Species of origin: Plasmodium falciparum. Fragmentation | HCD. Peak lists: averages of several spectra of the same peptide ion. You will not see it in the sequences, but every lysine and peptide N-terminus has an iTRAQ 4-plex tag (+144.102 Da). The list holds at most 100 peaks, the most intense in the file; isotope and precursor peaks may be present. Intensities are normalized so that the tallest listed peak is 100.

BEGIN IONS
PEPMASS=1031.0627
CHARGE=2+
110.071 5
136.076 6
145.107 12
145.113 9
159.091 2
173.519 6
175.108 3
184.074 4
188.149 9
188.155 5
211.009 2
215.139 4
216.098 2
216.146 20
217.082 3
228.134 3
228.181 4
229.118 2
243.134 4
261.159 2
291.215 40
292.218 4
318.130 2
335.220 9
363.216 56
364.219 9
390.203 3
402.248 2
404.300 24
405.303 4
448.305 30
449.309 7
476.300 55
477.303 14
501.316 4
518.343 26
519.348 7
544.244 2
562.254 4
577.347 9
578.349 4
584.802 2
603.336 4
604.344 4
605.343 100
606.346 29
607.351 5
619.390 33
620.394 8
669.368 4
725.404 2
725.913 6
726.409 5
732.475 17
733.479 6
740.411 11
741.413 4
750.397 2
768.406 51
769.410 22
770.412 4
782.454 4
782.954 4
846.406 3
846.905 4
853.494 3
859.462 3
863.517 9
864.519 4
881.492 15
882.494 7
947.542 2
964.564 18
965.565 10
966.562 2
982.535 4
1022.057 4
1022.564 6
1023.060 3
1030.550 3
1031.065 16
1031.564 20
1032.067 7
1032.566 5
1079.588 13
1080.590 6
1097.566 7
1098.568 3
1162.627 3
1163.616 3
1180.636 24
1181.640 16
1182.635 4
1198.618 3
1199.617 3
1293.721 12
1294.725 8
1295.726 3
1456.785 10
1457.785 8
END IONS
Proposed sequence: AFLEYLTDTMLTNLK 0.99
Matched intensity: 90%; Bonds covered: 14 of 14
Identified fragments:
605.343  b4
363.216  b2
476.300  b3
768.406  b5
291.215  y1
619.390  y4
448.305  a3
606.346  b4+i
518.343  y3
1180.636  y9
404.300  y2
769.410  b5+i
216.146  b1
1031.564  precursor²⁺+i
964.564  y7
732.475  y5
1031.065  precursor²⁺
1181.640  y9+i
881.492  b6
477.303  b3+i
1079.588  y8
145.107  intact tag
1293.721  y10
740.411  a5
965.565  y7+i
1456.785  y11
364.219  b2+i
577.347  a4
335.220  a2
863.517  y6
188.149  a1
620.394  y4+i
1294.725  y10+i
1457.785  y11+i
882.494  b6+i
1032.067  precursor²⁺+2i
449.309  a3+i
519.348  y3+i
1097.566  b8
1080.590  y8+i
733.479  y5+i
136.076  Y immonium
1022.564  precursor-H2O²⁺+i
1032.566  precursor²⁺+3i
607.351  b4+2i
215.139  int(LT)
1022.057  precursor-H2O²⁺
243.134  int(LE)
982.535  b7
1182.635  y9+2i
770.412  b5+2i
864.519  y6+i
501.316  y3-NH3
405.303  y2+i
741.413  a5+i
292.218  y1+i
578.349  a4+i
1098.568  b8+i
1198.618  b9
1163.616  y9-NH3
1162.627  y9-H2O
1023.060  precursor-H2O²⁺+2i
1199.617  b9+i
217.082  int(TD)
228.134  int(NL)
390.203  int(FLE)
853.494  a6
1295.726  y10+2i
261.159  int(FL)
216.098  int(TN)
318.130  int(TDT)
966.562  y7+2i
750.397  b5-H2O
947.542  y7-NH3